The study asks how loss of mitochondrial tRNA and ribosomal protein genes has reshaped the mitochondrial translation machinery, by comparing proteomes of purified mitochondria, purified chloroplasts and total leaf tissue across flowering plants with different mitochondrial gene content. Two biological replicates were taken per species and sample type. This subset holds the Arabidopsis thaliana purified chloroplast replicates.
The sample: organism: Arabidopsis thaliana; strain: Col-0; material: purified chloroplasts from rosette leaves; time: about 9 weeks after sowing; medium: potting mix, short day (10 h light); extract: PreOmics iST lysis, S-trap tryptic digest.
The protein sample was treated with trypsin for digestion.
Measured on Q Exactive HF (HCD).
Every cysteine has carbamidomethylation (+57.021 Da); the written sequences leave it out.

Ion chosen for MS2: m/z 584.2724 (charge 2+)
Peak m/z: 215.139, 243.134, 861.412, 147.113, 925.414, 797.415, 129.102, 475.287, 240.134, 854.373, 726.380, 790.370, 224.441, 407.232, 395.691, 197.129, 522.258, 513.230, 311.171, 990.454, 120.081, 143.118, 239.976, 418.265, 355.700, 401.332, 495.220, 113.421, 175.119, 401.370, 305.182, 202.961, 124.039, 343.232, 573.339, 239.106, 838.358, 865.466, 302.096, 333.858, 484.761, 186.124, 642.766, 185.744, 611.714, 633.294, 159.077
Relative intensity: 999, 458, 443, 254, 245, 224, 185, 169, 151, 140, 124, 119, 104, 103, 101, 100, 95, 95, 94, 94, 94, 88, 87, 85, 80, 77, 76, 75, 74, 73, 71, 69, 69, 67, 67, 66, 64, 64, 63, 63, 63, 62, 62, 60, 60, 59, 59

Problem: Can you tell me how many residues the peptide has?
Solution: It has 10 residues.

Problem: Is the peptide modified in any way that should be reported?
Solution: Reportable modification: yes; oxidation on M5 and oxidation on M8.

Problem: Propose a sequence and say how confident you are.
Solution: LEAGM[Oxidation]QDM[Oxidation]LK 99%

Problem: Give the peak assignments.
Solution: 129.10 y1-H2O; 147.11 y1; 215.14 a2; 243.13 b2; 343.23 y3-CH4SO; 407.23 y3; 522.26 y4; 633.29 y5-NH3; 790.37 y7-CH4SO; 854.37 y7; 861.41 y8-CH4SO; 925.41 y8; 990.45 y9-CH4SO

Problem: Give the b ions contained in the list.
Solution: b2.

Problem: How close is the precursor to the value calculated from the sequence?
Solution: We calculate m/z 584.2728, so the error is -0.8 ppm.

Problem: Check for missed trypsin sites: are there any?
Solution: No.